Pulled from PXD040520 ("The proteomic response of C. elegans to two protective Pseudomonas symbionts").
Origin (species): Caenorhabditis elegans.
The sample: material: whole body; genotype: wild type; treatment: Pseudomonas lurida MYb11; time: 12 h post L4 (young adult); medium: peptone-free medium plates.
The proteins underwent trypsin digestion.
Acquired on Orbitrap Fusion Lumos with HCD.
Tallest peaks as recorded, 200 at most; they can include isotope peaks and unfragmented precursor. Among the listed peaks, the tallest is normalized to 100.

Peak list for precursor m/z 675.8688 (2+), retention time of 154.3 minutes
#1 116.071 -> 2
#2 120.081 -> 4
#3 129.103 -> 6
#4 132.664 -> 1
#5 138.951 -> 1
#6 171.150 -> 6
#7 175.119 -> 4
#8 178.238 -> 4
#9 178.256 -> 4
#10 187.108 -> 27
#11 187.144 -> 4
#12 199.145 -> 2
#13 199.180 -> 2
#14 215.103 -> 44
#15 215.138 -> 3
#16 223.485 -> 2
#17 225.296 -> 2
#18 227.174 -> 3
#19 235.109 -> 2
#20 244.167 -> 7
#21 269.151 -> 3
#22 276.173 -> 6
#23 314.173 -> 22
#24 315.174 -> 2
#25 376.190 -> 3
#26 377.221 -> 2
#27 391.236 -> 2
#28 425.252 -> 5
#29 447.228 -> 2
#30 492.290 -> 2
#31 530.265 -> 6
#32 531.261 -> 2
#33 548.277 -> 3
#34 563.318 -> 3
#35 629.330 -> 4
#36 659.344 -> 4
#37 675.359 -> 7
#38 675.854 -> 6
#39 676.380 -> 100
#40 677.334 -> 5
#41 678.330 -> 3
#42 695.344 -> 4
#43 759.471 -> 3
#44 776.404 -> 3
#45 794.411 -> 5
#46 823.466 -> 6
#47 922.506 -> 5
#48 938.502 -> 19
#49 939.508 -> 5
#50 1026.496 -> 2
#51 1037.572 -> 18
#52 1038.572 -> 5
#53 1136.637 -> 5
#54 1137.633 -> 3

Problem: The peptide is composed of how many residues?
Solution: It has 12 residues.

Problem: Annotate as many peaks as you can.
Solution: y1 at 116.071, y2 at 244.167, y3 at 391.236, y4 at 492.290, y5 at 563.318, y7 at 823.466, y8 at 938.502, y9 at 1037.572, y10 at 1136.637, b2 at 215.103, b3 at 314.173, a2 at 187.108, internal VV-CO at 171.150, internal VV at 199.145, internal FK at 276.173, internal N(deam)FL at 376.190, internal TFK at 377.221, internal N(deam)FLA at 447.228, imm F at 120.081, b3 isotope at 315.174, y8 isotope at 939.508, y9 isotope at 1038.572, y10 isotope at 1137.633

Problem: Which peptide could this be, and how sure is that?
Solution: DVVVN(deam)FLATFKP
Conf.: 99%